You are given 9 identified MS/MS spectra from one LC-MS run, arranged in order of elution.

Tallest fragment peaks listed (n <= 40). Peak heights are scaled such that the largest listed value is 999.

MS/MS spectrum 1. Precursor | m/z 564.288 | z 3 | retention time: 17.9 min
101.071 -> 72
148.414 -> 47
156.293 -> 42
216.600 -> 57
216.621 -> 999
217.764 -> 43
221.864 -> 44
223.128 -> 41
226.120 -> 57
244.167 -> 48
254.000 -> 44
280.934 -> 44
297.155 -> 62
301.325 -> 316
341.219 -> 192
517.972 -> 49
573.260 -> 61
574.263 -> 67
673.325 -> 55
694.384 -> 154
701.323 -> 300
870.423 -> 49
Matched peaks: imm Q 101.071, y2 244.167, int(QPA) 297.155, y3 341.219, b5 573.260, a6 673.325, y6 694.384, b6 701.323
Top candidate: ARSEEQPAQPQQPPK (high)
From protein: GRAM domain-containing protein 4 (Gramd4, Q8CB44)
Precursor neutral mass: 1689.842 Da

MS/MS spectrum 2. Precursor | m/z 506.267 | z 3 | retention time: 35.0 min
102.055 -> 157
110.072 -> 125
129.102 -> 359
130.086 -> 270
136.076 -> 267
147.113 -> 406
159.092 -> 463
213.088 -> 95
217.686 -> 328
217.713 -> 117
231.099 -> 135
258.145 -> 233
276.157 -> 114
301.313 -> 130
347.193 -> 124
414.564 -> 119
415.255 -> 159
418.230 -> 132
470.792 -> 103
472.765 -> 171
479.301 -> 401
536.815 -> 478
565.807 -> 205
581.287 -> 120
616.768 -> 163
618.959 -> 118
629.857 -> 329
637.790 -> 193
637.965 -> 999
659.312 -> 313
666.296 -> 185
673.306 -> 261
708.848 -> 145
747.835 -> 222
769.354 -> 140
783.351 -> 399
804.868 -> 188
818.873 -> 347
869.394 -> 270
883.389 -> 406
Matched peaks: a1 102.055, y1-H2O 129.102, y1-NH3 130.086, y1 147.113, imm W 159.092, a2 231.099, y8-NH3^2 470.792, y8^2 479.301, y9^2 536.815, y10^2 629.857
Top candidate: EEWDARQSVIRK (high)
From protein: ADP-ribosylation factor-like protein 6-interacting protein 4 (Arl6ip4, Q9JM93)
Precursor neutral mass: 1515.779 Da

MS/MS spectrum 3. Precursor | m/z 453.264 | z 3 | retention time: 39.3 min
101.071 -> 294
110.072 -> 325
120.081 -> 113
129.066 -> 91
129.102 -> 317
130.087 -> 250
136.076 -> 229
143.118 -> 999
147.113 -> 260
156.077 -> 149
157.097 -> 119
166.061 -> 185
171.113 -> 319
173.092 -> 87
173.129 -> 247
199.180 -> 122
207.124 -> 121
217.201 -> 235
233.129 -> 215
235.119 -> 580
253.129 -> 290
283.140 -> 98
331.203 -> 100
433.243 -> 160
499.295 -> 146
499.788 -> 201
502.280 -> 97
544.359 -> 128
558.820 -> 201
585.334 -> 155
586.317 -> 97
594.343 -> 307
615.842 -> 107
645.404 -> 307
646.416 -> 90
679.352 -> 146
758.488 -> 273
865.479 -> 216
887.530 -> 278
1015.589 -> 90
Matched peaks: imm Q 101.071, y1-H2O 129.102, y1-NH3 130.087, a2 143.118, y1 147.113, b2 171.113, int(AT) 173.092, y8-H2O^2 499.295, y8-NH3^2 499.788, y4 544.359, y9^2 558.820, y10-H2O^2 585.334, y10^2 594.343, y5 645.404, y6 758.488, y7 887.530, y8 1015.589
Top candidate: AVATQELTLQRK (very high)
From protein: Activator of 90 kDa heat shock protein ATPase homolog 2 (Ahsa2, Q8N9S3)
Precursor neutral mass: 1356.770 Da

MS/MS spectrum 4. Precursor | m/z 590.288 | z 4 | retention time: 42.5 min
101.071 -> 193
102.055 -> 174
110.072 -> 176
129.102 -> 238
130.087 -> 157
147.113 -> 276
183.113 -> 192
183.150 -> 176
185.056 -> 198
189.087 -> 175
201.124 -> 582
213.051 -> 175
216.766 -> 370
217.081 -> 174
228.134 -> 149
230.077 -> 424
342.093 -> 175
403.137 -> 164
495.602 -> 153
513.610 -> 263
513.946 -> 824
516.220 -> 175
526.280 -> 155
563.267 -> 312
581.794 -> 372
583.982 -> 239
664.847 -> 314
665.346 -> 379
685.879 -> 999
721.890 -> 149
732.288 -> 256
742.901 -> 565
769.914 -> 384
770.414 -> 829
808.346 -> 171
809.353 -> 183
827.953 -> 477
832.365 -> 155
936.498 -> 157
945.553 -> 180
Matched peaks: imm Q 101.071, imm E 102.055, y1-H2O 129.102, y1-NH3 130.087, y1 147.113, b2-NH3 213.051, b2 230.077, b3-NH3 342.093, y13^3 495.602, y12^2 685.879, y13^2 742.901, y15^2 827.953, y8 945.553
Top candidate: DNEEDTGLNPGRDSVTNQIRK (high)
From protein: Receptor-type tyrosine-protein phosphatase zeta (Ptprz1, B9EKR1)
Precursor neutral mass: 2357.123 Da

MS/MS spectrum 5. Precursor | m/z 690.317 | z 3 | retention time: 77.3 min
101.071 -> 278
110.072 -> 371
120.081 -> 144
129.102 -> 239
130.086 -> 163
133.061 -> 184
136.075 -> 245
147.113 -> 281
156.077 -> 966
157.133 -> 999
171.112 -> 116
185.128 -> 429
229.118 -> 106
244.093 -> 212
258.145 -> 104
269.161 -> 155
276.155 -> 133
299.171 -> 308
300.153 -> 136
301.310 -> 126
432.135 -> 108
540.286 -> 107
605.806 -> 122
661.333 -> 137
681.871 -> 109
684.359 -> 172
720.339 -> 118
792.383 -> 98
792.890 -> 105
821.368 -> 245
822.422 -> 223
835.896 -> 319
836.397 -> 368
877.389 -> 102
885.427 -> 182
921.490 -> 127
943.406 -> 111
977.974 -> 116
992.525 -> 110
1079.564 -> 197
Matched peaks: imm Q 101.071, imm H 110.072, imm Y 136.075, y1 156.077, a2 157.133, int(AV) 171.112, b2 185.128, int(LD) 229.118, int(DQ) 244.093, int(SAV) 258.145, y2 269.161, b3 300.153, int(SDND) 432.135, y9^2 540.286, y10^2 605.806, y12^2 720.339, y14^2 821.368, y6 822.422, y7 921.490, y8 992.525, y9 1079.564
Top candidate: ALDQSDNDMSAVYRAYIH (very high)
From protein: Cytokine-like nuclear factor N-PAC (Glyr1, Q922P9)
Precursor neutral mass: 2067.929 Da

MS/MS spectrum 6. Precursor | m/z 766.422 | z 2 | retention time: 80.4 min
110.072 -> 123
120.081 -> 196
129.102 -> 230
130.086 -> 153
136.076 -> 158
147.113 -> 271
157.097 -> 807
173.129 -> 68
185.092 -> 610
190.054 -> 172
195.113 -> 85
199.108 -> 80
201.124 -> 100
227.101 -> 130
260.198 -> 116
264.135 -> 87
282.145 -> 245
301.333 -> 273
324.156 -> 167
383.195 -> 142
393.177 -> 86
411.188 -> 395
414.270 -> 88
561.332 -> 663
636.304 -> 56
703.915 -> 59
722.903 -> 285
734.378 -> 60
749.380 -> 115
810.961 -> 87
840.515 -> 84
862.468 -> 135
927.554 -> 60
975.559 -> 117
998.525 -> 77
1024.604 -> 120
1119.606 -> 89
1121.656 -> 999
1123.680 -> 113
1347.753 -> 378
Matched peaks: y1-H2O 129.102, y1-NH3 130.086, y1 147.113, a2 157.097, b2 185.092, int(PP) 195.113, int(PE-CO) 199.108, int(PE) 227.101, y2 260.198, b3-H2O 264.135, b3 282.145, int(PPE) 324.156, a4 383.195, b4-H2O 393.177, b4 411.188, y10^2 561.332, int(PPSPQE) 636.304, y13^2 722.903, y7 840.515, y8 927.554, y9 1024.604, y10 1121.656, y12 1347.753
Top candidate: SPPEPPSPQEILIK (very high)
From protein: Protein FAM171A2 (Fam171a2, A2A699)
Precursor neutral mass: 1530.829 Da

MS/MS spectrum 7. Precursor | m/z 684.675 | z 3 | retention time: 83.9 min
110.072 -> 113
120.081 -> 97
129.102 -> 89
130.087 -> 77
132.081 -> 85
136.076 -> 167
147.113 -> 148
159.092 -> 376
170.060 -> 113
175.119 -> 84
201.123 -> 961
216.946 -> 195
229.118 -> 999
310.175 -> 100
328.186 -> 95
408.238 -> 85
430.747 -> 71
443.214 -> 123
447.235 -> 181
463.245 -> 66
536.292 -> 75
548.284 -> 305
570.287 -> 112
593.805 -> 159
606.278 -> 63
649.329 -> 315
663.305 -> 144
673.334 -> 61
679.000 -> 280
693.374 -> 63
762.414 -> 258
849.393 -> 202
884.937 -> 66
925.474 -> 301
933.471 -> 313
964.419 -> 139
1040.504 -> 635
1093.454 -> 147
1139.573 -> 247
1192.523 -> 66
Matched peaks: imm H 110.072, imm W 159.092, y1 175.119, b7^2 430.747, b4-NH3 536.292, y4 548.284, b10-NH3^2 593.805, y5 663.305, precursor-NH3^3 679.000, y6 849.393, y14^2 884.937, y15^2 933.471, y7 964.419, y8 1093.454, y9 1192.523
Top candidate: WPIRHGIVEDWDLMER (very high)
Precursor neutral mass: 2051.003 Da

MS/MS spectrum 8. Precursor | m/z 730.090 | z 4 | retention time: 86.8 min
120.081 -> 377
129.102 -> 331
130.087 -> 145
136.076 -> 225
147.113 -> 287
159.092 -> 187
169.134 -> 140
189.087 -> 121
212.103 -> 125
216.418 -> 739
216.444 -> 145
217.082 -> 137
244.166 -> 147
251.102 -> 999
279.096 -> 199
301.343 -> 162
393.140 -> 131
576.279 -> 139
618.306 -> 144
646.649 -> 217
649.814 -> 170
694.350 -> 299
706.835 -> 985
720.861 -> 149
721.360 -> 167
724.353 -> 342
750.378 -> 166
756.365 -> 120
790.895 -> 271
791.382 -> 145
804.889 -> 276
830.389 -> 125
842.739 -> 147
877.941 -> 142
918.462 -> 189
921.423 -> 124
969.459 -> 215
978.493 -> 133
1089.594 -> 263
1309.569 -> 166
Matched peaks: imm F 120.081, y1-H2O 129.102, y1-NH3 130.087, imm Y 136.076, y1 147.113, imm W 159.092, y2 244.166, b10^2 576.279, b11^2 649.814, b12^2 706.835, y6 750.378, b14^2 804.889, y10 1309.569
Top candidate: YRTRTSQGNSFNPVWDEEPFDFPK (high)
From protein: 1-phosphatidylinositol 4,5-bisphosphate phosphodiesterase beta-3 (Plcb3, P51432)
Precursor neutral mass: 2916.331 Da

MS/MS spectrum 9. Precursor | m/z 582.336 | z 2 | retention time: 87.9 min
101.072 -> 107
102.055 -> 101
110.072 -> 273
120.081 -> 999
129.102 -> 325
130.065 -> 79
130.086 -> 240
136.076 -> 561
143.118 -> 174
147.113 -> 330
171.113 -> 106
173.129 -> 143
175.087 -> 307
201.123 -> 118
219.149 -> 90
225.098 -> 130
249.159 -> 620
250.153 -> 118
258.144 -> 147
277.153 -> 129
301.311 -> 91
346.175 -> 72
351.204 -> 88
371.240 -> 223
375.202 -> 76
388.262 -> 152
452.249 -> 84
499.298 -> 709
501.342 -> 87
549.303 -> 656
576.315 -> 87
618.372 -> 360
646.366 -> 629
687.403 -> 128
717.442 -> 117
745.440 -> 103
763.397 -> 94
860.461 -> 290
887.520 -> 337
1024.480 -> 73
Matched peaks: imm Q 101.072, y1-H2O 129.102, y1-NH3 130.086, imm Y 136.076, y1 147.113, a2 249.159, b2 277.153, b3-H2O 346.175, y3 388.262, y4 501.342, y6 687.403, y8 887.520
Top candidate: YISIADIQIK (very high)
From protein: Striatin-interacting proteins 2 (Strip2, Q8C9H6)
Precursor neutral mass: 1162.657 Da

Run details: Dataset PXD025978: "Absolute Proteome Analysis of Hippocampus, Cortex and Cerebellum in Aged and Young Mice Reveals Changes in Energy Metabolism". Organism(s): Mus musculus. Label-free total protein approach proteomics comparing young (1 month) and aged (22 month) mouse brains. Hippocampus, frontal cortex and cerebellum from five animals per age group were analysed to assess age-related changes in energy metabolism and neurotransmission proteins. Cleavage enzyme: trypsin. Measured on Q Exactive HF (HCD).